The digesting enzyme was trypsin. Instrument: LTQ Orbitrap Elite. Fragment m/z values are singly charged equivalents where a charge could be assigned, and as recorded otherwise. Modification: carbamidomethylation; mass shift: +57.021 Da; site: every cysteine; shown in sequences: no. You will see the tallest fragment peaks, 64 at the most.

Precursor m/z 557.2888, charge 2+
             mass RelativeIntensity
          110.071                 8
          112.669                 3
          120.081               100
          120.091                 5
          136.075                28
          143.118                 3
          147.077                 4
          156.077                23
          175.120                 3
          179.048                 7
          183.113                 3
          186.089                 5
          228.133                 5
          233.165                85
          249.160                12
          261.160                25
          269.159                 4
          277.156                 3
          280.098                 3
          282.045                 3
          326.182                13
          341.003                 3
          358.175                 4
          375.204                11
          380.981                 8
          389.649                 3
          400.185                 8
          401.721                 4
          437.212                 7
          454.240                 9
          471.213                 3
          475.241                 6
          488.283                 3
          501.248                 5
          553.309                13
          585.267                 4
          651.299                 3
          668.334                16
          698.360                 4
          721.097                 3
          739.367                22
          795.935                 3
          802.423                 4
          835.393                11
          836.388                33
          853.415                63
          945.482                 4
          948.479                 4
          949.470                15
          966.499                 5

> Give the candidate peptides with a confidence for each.
* FLNADVQGIH [almost certain]

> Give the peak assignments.
110.071 immonium H; 120.081 immonium F; 156.077 y1; 186.089 int NA; 228.133 int LN; 233.165 a2; 261.160 b2; 269.159 y2; 277.156 y5++; 326.182 y3; 358.175 b3-NH3; 375.204 b3; 400.185 int NADV; 437.212 y4-NH3; 454.240 y4; 475.241 y9-NH3++; 553.309 y5; 668.334 y6; 739.367 y7; 836.388 y8-NH3; 853.415 y8; 948.479 y9-H2O; 949.470 y9-NH3; 966.499 y9

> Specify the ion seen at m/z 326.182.
The peak at m/z 326.182 is the ion y3, which here means the last 3 residues (GIH), charge 1+.